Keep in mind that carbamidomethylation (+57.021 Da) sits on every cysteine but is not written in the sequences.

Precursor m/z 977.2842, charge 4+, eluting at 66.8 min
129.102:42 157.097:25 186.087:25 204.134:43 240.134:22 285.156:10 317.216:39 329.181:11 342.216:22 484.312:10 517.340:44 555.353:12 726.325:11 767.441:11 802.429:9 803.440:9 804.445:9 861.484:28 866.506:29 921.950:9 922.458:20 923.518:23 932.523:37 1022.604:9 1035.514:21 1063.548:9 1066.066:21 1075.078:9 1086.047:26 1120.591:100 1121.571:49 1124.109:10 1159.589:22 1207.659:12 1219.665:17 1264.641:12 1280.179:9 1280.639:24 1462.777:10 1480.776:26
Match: EKLIAPVAEEEATVPNNKITVVGVGQVGMACAISILGK (confidence 90%)
PTMs: only the fixed ones
Formula: C171H293N45O54S2
Bond coverage: 13 of 37
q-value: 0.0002
Protein: L-lactate dehydrogenase B chain (LDHB, P07195)
Protein's organism: Homo sapiens
Order taken from the database: E1-I4, P6-V14, P15-V21, V22-Q26, C31-I33, G37-K38
Matched peaks: 129.102 is y1-H2O | 157.097 is internal VG | 186.087 is internal GQ | 204.134 is y2 | 240.134 is b2-H2O | 285.156 is internal VGQ | 317.216 is y3 | 484.312 is b4 | 517.340 is y5 | 555.353 is b5 | 861.484 is y8 | 932.523 is y9 | 1063.548 is y10 | 1066.066 is b20-NH3^2+ | 1120.591 is y11 | 1124.109 is b21^2+ | 1159.589 is b34^3+ | 1219.665 is y12 | 1462.777 is b14-H2O | 1480.776 is b14

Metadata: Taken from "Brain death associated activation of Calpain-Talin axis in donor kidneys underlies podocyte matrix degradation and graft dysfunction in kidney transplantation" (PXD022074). The specimen is from Homo sapiens. Sample details: run type: fraction series; material: kidney cortex biopsy, pooled; fraction: gel slice 17. Proteins were digested with trypsin. Mass spectrometer used: Q Exactive HF.